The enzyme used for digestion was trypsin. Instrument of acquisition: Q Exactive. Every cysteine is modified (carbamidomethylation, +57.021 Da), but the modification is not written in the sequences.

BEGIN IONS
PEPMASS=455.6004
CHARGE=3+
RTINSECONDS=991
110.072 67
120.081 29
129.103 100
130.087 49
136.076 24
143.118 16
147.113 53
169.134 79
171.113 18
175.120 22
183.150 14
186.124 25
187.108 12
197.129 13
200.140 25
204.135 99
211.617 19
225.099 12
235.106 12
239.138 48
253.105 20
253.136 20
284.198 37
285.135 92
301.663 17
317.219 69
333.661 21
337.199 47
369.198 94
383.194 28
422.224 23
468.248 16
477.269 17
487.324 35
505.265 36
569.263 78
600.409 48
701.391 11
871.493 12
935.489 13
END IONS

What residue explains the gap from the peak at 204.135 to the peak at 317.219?
gap=113.084; residue=leucine or isoleucine (L/I); residue mass=113.084

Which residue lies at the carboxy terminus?
K = lysine.

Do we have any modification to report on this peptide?
Yes, namely oxidation on M5.

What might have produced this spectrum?
HRAGM[+15.9949]PVLGILGK, probability 99%

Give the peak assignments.
y1-18 = 129.103, y2 = 204.135, b5(2+) = 285.135, int. PV-28 = 169.134, b5 = 569.263, y3 = 317.219, imm(H) = 110.072, y1 = 147.113, y1-17 = 130.087, y6 = 600.409, int. LGI = 284.198, b5-64 = 505.265, y5 = 487.324, b7(2+) = 383.194, y2-18 = 186.124, b4 = 422.224, b6(2+) = 333.661, b4(2+) = 211.617, int. LG = 171.113, int. LG-28 = 143.118, b9(2+) = 468.248, int. PV = 197.129, b9 = 935.489, b9-64 = 871.493, y2-17 = 187.108

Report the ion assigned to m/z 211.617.
It is b4(2+) at m/z 211.617: the first 4 residues (HRAG), charge 2+.

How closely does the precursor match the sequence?
+2.6 ppm, based on a calculated m/z of 455.5992.